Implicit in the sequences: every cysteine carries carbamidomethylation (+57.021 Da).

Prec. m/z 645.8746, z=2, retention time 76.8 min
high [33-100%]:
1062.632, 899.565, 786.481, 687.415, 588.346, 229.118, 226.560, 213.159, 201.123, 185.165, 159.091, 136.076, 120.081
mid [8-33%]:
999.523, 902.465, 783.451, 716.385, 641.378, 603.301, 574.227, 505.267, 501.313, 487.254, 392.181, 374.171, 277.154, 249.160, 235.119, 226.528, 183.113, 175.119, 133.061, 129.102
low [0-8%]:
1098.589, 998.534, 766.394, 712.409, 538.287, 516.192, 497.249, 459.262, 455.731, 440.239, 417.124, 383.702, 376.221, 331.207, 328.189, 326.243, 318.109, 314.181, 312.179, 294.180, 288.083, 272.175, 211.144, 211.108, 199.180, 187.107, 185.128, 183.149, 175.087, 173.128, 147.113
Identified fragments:
* 175.119 = y1
* 331.207 = y3
* 501.313 = y5
* 588.346 = y6
* 687.415 = y7
* 786.481 = y8
* 899.565 = y9
* 1062.632 = y10
* 229.118 = b2
* 392.181 = b3
* 505.267 = b4
* 314.181 = y3-NH3
* 211.108 = b2-H2O
* 374.171 = b3-H2O
* 487.254 = b4-H2O
* 201.123 = a2
* 185.165 = int. LV-CO
* 187.107 = int. VS
* 213.159 = int. LV
* 249.160 = int. YL-CO
* 277.154 = int. YL
* 376.221 = int. VYL
* 136.076 = imm(Y)
Leading candidate: EVYLVVSGIGVR
Estimated probability: 0.99
Close rivals: nothing close
PTMs: none
Elemental formula: C59H99N15O17
Explained intensity: 61%
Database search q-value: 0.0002
Protein match: Adenosylcobinamide kinase (Ferpe_1701, H9UE15)
Precursor neutral mass: 1289.735 Da

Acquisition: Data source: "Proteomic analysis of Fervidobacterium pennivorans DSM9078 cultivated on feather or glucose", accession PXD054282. Sample from Fervidobacterium pennivorans DSM 9078. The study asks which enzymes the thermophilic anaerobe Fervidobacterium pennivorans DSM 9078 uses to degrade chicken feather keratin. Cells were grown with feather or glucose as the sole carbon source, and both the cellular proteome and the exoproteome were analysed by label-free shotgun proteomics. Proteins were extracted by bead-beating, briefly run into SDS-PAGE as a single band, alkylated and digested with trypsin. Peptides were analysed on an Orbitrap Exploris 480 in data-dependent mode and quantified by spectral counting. Experimental condition: strain: DSM 9078; genome: CP003260. Enzymatic digestion was performed using trypsin. Which instrument? Orbitrap Exploris 480.